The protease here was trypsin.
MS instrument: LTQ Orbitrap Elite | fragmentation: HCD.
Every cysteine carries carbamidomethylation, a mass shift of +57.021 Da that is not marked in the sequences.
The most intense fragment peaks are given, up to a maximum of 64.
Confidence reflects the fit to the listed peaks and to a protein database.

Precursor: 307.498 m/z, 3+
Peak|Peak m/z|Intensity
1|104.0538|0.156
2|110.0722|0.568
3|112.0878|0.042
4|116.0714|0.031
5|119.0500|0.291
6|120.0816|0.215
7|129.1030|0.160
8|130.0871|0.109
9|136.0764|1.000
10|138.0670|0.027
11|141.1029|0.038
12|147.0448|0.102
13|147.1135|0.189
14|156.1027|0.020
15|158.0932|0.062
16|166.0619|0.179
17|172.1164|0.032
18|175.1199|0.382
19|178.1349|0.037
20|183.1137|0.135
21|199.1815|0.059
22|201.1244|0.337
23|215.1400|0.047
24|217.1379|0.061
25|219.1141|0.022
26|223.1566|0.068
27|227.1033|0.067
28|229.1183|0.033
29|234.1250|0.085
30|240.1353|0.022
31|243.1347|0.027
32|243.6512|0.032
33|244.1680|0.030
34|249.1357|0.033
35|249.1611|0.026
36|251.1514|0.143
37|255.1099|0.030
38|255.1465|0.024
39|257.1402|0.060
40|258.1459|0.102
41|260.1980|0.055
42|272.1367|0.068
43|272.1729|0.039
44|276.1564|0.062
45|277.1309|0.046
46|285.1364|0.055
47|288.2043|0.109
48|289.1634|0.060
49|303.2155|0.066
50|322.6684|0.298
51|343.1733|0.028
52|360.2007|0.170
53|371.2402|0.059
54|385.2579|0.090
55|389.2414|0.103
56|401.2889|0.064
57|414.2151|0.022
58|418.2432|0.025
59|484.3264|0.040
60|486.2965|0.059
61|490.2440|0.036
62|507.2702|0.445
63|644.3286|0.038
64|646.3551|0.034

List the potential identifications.
YIHFANR (very high, 99%)

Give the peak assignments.
136.0764 -> immonium Y, 110.0722 -> immonium H, 507.2702 -> y4, 175.1199 -> y1, 322.6684 -> y5(2+), 120.0816 -> immonium F, 360.2007 -> y3, 251.1514 -> internal IH, 272.1367 -> y2-NH3, 223.1566 -> internal IH-CO, 158.0932 -> y1-NH3, 257.1402 -> internal HF-CO, 289.1634 -> y2, 285.1364 -> internal HF, 112.0878 -> immonium R-NH3, 644.3286 -> y5, 490.2440 -> y4-NH3, 343.1733 -> y3-NH3, 249.1611 -> a2, 414.2151 -> b3, 219.1141 -> internal FA

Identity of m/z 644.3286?
The ion y5 gives the peak at m/z 644.3286; it corresponds to the last 5 residues (HFANR), charge 1+.

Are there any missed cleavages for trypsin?
No missed cleavages.